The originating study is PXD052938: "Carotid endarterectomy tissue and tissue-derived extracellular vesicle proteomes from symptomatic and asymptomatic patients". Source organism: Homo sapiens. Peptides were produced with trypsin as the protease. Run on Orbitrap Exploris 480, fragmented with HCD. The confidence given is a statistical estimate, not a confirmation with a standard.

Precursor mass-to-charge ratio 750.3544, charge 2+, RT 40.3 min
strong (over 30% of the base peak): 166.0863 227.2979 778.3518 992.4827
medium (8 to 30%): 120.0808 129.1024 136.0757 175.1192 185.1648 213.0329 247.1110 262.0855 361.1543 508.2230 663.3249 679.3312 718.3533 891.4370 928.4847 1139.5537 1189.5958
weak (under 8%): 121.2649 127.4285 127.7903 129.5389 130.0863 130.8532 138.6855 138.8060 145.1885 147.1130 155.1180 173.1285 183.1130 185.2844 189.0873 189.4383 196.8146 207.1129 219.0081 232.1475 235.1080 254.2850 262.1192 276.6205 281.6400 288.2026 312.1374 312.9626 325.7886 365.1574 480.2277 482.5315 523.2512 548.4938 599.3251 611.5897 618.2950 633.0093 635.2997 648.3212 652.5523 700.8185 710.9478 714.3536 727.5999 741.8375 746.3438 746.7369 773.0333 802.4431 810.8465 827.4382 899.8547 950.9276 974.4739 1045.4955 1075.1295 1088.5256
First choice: VM(ox)NFTIDGM(ox)GNLR
Conf.: confident
Runners-up: none
PTMs: oxidation on M2 and oxidation on M9 | Chemical formula: C62H102N18O21S2 | Error: +2.3 ppm | Intensity explained: 42% | Bond coverage: 9 of 12 | Species: Homo sapiens | Observed mass: 1498.694 Da | Order taken from the database: G8-N11
Annotation: F immonium 120.0808; y(1) 175.1192; b(2)-64 183.1130; b(2) 247.1110; internal GM(ox)G 262.0855; y(2) 288.2026; b(3) 361.1543; a(4) 480.2277; b(4) 508.2230; y(6)-64 599.3251; y(11)-18(2+) 618.2950; y(6) 663.3249; y(12)(2+) 700.8185; y(7)-64 714.3536; precursor-64(2+) 718.3533; precursor-17(2+) 741.8375; y(7) 778.3518; y(8)-64 827.4382; y(8) 891.4370; y(9)-64 928.4847; y(9)-18 974.4739; y(9) 992.4827; y(10) 1139.5537; y(11)-64 1189.5958